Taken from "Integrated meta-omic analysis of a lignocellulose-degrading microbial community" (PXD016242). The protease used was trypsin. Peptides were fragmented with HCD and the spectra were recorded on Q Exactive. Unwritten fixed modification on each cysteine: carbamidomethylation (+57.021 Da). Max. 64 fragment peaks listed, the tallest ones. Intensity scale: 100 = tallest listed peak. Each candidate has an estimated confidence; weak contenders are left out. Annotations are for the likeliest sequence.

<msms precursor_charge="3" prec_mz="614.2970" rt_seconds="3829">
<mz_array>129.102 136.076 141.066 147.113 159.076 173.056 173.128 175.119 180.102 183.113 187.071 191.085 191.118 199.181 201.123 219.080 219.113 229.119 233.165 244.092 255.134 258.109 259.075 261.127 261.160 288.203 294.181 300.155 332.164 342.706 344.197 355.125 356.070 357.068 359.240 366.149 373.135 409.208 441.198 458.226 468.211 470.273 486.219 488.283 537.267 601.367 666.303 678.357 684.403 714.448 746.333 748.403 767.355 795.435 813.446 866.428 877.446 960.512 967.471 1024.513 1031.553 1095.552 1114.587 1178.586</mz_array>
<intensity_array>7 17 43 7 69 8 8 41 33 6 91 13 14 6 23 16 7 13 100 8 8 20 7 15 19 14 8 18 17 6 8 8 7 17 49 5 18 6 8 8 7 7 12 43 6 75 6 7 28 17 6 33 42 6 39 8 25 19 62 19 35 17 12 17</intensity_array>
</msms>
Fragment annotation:
mz,ion
159.076,a2+
175.119,y1+
187.071,b2+
191.085,internal M[Oxidation]A-CO
191.118,internal AF-CO
201.123,internal DI-CO
219.080,internal M[Oxidation]A
219.113,internal AF
229.119,internal DI
258.109,b3+
261.127,internal IM[Oxidation]
288.203,y2+
300.155,internal ADI
332.164,internal IM[Oxidation]A
355.125,b4-H2O+
359.240,y3+
366.149,internal M[Oxidation]AF
373.135,b4+
458.226,a5+
468.211,b5-H2O+
470.273,y4-H2O+
486.219,b5+
488.283,y4+
601.367,y5+
684.403,y6-CH4SO+
746.333,b7+
748.403,y6+
813.446,y7-CH4SO+
877.446,y7+
960.512,y8-CH4SO+
1024.513,y8+
1031.553,y9-CH4SO+
1095.552,y9+
1178.586,y10-CH4SO+
Best candidate: GEADIIM[Oxidation]AFEM[Oxidation]LEALR
Match confidence: 99%
PTMs: oxidation on M7 and oxidation on M11 | Calculated mass: 1839.8747 Da | Mass error: -3.0 ppm | Matched intensity: 63% | Backbone bonds with an ion: 13 of 15 | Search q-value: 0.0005